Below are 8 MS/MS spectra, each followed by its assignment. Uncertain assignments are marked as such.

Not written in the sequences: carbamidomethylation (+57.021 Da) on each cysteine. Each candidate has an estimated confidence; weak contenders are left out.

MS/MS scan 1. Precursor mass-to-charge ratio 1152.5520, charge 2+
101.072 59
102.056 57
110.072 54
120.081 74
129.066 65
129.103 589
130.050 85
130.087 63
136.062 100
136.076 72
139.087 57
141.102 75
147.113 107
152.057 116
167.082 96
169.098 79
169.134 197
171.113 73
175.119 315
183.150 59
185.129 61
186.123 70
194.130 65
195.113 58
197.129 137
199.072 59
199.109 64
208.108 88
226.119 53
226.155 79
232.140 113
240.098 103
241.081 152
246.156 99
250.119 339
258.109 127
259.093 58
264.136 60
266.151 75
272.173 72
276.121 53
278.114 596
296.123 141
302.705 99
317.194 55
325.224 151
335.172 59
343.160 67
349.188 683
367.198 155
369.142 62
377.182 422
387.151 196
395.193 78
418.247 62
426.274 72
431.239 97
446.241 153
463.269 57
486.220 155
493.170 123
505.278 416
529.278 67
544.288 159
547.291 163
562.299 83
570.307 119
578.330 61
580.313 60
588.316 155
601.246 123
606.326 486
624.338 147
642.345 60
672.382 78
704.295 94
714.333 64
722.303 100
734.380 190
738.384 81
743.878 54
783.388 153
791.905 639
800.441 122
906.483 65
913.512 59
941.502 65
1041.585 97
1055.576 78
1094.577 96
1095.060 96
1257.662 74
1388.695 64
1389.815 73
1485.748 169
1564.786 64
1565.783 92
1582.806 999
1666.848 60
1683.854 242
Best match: [+42.0106]-SS[+79.9663]PVKTPPMSEQIQQLNAAR - 65% / [+42.0106]-S[+79.9663]SPVKTPPMSEQIQQLNAAR - 35%
The doubt is over which residue is modified.
Protein match: Symplekin/Pta1 N-terminal domain-containing protein (NCU09128, V5IPN5); Residues: 2-21
Peak annotations for the first candidate: Q immonium (101.07), a1 (102.06), b1 (130.05), y1 (175.12), b2-98 (199.07), y2 (246.16), b3-98 (296.12), y3 (317.19), int PVK (325.22), b4-98 (395.19), int PVKT (426.27), y4 (431.24), b4 (493.17), b6-98 (624.34), y6 (672.38), b6-18 (704.30), b6 (722.30), y13-18(2+) (734.38), y14-17(2+) (783.39), y14(2+) (791.91), y7 (800.44), y16(2+) (906.48), y8 (913.51), y9 (1041.59), y11 (1257.66), y12 (1388.70), y13 (1485.75), y14-18 (1564.79), y14-17 (1565.78), y14 (1582.81), y15-17 (1666.85), y15 (1683.85)

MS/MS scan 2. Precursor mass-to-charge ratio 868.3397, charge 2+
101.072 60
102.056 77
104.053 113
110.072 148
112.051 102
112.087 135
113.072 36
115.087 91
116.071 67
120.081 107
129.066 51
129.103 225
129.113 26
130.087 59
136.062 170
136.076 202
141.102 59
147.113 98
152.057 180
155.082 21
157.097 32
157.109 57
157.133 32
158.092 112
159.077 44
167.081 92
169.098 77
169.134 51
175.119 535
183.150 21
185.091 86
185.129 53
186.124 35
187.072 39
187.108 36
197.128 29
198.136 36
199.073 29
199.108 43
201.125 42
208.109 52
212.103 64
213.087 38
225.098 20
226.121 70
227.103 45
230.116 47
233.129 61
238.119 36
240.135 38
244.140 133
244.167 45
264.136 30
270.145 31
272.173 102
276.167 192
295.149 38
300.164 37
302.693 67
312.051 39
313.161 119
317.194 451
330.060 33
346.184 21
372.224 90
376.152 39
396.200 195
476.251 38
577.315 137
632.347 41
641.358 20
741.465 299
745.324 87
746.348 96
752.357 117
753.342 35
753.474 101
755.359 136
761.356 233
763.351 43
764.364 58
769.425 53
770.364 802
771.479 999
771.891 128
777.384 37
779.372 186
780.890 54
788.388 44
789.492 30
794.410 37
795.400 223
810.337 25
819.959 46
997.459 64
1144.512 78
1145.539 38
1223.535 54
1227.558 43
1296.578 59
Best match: RSS[+79.9663]T[+79.9663]FSDYSLDAAR - 75% / RS[+79.9663]ST[+79.9663]FSDYSLDAAR - 10% / RSS[+79.9663]TFS[+79.9663]DYSLDAAR - 10%
The doubt is over which residue is modified.
Protein match: Uncharacterized protein (NCU00127, Q7RYK2); Residues: 80-93
Peak annotations for the first candidate: R-17 immonium (112.09), F immonium (120.08), a1 (129.11), Y immonium (136.08), y1-18 (157.11), y1-17 (158.09), y1 (175.12), b2 (244.14), y3-17 (300.16), b3-98 (313.16), y3 (317.19), y7-18 (777.38), y7 (795.40), y9 (997.46), y10 (1144.51), y11-98 (1227.56)

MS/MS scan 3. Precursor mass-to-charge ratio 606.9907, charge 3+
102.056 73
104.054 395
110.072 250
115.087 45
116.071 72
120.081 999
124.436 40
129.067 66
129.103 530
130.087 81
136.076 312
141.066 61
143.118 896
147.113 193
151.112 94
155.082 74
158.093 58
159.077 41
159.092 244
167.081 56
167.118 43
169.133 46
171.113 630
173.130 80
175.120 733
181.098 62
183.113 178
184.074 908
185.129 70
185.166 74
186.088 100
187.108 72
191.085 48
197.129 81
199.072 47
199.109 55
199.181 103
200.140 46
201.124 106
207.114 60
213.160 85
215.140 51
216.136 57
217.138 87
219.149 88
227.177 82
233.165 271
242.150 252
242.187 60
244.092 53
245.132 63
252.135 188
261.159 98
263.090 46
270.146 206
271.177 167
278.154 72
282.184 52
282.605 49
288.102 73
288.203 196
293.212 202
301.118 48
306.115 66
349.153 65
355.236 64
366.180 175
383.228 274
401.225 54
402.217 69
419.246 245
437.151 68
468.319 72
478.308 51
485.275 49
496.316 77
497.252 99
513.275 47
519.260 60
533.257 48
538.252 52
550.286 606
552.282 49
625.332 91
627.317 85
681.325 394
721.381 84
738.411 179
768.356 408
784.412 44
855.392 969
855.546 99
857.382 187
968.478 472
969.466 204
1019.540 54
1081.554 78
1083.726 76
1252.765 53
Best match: GLANPTALLLSSMMMLR - 99%
Mods: none; Theoretical neutral mass: 1817.9566 Da; Protein match: Isocitrate dehydrogenase [NAD] subunit 2, mitochondrial (tca-4, Q7S9K8); Residues: 317-333
Peak annotations: M immonium (104.05), a2 (143.12), y1-17 (158.09), b2 (171.11), int LS-28 (173.13), y1 (175.12), int PT-18 (181.10), int LS-18 (183.11), int LA (185.13), int AN (186.09), int PT (199.11), int LL-28 (199.18), int LS (201.12), int ML-28 (217.14), int LL (227.18), b3 (242.15), int ML (245.13), int PTA-18 (252.14), int MM (263.09), int PTA (270.15), y2-17 (271.18), int SSM-18 (288.10), y2 (288.20), int SSM (306.12), int PTAL (383.23), y3-17 (402.22), y3 (419.25), int SSMM (437.15), int PTALL (496.32), y4-17 (533.26), y4 (550.29), b7 (625.33), y5 (681.33), b8-17 (721.38), b8 (738.41), y6 (768.36), y7 (855.39), y8 (968.48), y9 (1081.55)

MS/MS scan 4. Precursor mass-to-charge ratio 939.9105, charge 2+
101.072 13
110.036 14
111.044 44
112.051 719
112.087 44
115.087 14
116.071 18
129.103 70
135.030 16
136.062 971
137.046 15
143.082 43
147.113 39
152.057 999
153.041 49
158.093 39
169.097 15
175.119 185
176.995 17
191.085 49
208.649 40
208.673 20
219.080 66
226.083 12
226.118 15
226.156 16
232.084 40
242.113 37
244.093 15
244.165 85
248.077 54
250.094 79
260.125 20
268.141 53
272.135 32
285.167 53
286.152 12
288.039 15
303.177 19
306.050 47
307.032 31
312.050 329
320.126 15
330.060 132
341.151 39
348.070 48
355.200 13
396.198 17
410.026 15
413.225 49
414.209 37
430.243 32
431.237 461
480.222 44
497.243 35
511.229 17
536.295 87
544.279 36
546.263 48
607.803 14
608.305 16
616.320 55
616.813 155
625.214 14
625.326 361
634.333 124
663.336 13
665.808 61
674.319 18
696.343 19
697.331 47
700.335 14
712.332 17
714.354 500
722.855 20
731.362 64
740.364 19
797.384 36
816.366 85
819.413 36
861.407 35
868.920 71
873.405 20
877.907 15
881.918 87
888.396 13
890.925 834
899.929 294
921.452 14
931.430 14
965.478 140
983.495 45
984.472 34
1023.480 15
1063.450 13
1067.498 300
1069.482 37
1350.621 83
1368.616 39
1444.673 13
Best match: SMTPDQRPAT[+79.9663]PADQQR - 99%
Mods: phosphorylation on T10; Theoretical neutral mass: 1877.8091 Da; Protein match: CCCH zinc finger and SMR domain-containing protein (NCU07418, Q7S1F5); Residues: 265-280
Peak annotations: Q immonium (101.07), R-17 immonium (112.09), y1-17 (158.09), y1 (175.12), a2 (191.09), b2 (219.08), y2-18 (285.17), y2-17 (286.15), y2 (303.18), b3 (320.13), y3-18 (413.23), y3-17 (414.21), y3 (431.24), int PDQR (497.24), y4 (546.26), y11-98(2+) (625.33), y11(2+) (674.32), y6-18 (696.34), y6-17 (697.33), y6 (714.35), y13-98(2+) (731.36), y7-98 (797.38), b7 (816.37), parent-98(2+) (890.93), y9-98 (965.48), y9 (1063.45), b10-98 (1067.50), b13-98 (1350.62)

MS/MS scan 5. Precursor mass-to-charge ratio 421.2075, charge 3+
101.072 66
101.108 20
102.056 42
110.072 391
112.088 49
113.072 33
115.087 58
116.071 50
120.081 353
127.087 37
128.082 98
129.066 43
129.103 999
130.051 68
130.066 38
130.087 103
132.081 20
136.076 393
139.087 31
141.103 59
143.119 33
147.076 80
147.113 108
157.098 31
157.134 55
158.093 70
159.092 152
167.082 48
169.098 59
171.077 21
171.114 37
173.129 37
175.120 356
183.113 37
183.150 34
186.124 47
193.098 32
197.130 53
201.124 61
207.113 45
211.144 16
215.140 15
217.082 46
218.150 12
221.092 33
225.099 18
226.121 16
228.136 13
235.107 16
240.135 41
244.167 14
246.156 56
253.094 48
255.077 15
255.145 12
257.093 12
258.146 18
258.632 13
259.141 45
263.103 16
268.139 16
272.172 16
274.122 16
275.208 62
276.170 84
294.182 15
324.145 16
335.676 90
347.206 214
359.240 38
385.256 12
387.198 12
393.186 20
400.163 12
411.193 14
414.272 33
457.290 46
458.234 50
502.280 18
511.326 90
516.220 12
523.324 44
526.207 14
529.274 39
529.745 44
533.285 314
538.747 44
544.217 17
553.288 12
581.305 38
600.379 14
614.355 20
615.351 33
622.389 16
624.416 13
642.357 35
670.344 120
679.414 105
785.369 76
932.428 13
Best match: GKGSFDHWATR - 98%
Mods: none; Theoretical neutral mass: 1260.6000 Da; Protein match: Large ribosomal subunit protein uL16m (mrpl16, F5HIJ5); Residues: 153-163
Peak annotations: K immonium (101.11), H immonium (110.07), R-17 immonium (112.09), b3-18(2+) (113.07), F immonium (120.08), y1-17 (158.09), W immonium (159.09), b2-17 (169.10), y1 (175.12), b2 (186.12), b3-17 (226.12), y4-17(2+) (258.63), y2-17 (259.14), y2 (276.17), y5(2+) (335.68), y3 (347.21), y6(2+) (393.19), int FDH (400.16), y9-18(2+) (529.75), y4 (533.29), y9(2+) (538.75), y5 (670.34), y6 (785.37), y7 (932.43)

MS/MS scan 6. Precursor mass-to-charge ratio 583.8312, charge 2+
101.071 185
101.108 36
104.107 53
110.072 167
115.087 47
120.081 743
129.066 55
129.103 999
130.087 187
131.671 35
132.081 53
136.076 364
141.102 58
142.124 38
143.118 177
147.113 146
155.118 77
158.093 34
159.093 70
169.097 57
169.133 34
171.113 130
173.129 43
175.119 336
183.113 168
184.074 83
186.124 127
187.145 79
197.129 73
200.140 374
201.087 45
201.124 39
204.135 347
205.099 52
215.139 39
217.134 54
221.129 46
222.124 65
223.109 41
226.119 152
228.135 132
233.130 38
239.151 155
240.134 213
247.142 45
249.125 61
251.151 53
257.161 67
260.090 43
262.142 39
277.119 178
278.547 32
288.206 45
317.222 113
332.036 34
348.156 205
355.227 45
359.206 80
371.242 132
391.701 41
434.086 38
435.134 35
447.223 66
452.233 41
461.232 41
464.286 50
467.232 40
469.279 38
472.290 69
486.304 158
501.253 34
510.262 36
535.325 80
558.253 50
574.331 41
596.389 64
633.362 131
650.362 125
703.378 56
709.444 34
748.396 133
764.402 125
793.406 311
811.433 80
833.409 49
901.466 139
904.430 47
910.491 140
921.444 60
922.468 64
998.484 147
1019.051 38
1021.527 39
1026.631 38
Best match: KQVFEAFLGK - 99%
Mods: none; Theoretical neutral mass: 1165.6495 Da; Protein match: Farnesyl pyrophosphate synthase (fpp, Q92250); Residues: 332-341
Peak annotations: Q immonium (101.07), a1 (101.11), F immonium (120.08), y1-18 (129.10), y1-17 (130.09), y1 (147.11), y2-18 (186.12), y2 (204.14), b2-18 (239.15), b2-17 (240.13), b2 (257.16), y3 (317.22), int FEA (348.16), int VFEA (447.22), y4 (464.29), y5 (535.33), b6 (703.38), y7 (811.43), b7-17 (833.41), y8 (910.49), y9-17 (1021.53)

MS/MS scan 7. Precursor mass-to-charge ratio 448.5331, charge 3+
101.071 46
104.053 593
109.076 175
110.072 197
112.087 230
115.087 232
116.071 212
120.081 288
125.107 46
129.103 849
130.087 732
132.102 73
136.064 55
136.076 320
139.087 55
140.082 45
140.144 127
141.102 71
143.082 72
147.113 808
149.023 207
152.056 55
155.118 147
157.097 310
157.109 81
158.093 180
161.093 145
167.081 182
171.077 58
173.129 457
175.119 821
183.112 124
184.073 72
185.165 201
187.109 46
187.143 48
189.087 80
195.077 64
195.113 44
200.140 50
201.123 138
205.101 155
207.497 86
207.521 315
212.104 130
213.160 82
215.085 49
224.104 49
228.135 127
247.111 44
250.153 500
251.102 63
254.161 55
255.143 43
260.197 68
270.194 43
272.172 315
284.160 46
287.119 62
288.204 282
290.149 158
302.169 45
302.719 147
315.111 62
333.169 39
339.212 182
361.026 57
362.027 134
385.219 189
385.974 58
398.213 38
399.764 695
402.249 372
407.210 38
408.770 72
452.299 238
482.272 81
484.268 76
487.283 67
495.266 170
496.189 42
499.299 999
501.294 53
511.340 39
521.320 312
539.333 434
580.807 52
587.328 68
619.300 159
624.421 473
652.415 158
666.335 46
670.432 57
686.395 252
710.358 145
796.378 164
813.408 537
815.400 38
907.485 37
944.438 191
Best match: LSTMMS[+79.9663]NPNLR - 99%
Mods: phosphorylation on S6; Theoretical neutral mass: 1342.5775 Da; Protein match: Uncharacterized protein (NCU09370, V5IQW5); Residues: 552-562
Peak annotations: M immonium (104.05), R-17 immonium (112.09), y1-18 (157.11), y1-17 (158.09), a2 (173.13), y1 (175.12), b2-18 (183.11), b2 (201.12), y4(2+) (250.15), y2-18 (270.19), b3-18 (284.16), y2 (288.20), b3 (302.17), y3-17 (385.22), y3 (402.25), y7-98(2+) (407.21), y4-17 (482.27), y4 (499.30), y7-98 (813.41), y8-98 (944.44)

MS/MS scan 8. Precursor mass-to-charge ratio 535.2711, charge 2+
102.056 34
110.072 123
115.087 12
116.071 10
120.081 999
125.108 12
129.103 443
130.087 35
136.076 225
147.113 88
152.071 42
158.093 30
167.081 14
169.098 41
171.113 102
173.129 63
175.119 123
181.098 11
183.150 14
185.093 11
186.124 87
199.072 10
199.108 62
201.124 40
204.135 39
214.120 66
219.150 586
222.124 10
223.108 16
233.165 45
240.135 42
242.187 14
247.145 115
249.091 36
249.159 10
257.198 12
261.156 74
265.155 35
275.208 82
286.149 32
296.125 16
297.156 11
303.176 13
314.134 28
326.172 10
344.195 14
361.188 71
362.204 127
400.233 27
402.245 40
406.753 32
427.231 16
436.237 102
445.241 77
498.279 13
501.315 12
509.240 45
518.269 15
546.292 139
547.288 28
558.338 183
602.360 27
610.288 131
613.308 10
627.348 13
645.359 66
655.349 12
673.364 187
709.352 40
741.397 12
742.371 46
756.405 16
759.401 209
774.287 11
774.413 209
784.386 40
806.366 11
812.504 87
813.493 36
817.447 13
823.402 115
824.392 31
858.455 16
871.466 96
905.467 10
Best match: FVNVTM[+15.9949]TGGK - 99%
Mods: oxidation on M6; Theoretical neutral mass: 1068.5274 Da; Protein match: 40S ribosomal protein S30 (NCU09089, V5INR8); Residues: 44-53
Peak annotations: F immonium (120.08), y1-18 (129.10), y1-17 (130.09), y1 (147.11), y2-18 (186.12), y2 (204.14), a2 (219.15), b2 (247.15), y3 (261.16), y4-18 (344.20), b3 (361.19), y4 (362.20), y5-64 (445.24), y5 (509.24), y6-64 (546.29), y6 (610.29), y7-64 (645.36), y7 (709.35), y8-64 (759.40), y8-17 (806.37), y8 (823.40)

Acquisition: Biological source: Neurospora crassa. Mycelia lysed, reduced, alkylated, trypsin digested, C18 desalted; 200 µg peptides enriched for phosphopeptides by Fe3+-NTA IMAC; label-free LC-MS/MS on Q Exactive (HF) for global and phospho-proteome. Proteins were digested with trypsin.